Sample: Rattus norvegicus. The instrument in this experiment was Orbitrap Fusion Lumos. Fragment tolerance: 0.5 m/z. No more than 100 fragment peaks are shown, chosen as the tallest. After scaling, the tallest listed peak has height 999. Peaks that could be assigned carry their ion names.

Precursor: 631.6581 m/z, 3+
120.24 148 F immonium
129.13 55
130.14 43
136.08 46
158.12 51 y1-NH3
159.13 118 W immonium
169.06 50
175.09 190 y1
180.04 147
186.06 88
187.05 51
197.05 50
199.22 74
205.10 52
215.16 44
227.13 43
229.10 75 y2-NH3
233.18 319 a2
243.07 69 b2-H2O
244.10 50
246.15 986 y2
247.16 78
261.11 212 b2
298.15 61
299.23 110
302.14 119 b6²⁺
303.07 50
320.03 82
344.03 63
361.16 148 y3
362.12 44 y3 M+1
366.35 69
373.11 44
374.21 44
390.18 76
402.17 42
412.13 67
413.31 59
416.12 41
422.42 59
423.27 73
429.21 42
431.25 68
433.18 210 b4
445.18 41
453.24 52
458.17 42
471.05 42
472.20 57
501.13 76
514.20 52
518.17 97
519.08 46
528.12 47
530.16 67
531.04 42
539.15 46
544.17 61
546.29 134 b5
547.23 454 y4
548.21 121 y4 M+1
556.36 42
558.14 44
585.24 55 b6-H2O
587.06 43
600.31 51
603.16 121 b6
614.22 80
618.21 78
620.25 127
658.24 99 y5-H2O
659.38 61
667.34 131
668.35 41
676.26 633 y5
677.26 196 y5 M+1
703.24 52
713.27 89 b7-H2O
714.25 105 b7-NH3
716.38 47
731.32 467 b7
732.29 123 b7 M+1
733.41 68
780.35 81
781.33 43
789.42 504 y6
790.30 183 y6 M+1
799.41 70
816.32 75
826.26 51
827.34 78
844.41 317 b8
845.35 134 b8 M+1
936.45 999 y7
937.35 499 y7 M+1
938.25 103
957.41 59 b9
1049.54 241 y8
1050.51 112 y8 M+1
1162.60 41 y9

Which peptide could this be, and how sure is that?
LM(ox)GDLGQLIFLEWDAR
How sure: 99%
Other possibilities: none

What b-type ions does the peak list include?
b2, b4, b5, b6, b7, b8 and b9.

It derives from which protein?
NADH dehydrogenase [ubiquinone] 1 alpha subcomplex subunit 9, mitochondrial (Ndufa9, Q5BK63), residues 96 to 111.

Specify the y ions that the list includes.
y1, y2, y3, y4, y5, y6, y7, y8 and y9.

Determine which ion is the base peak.
m/z 936.45 = y7; the last 7 residues (FLEWDAR), charge 1+.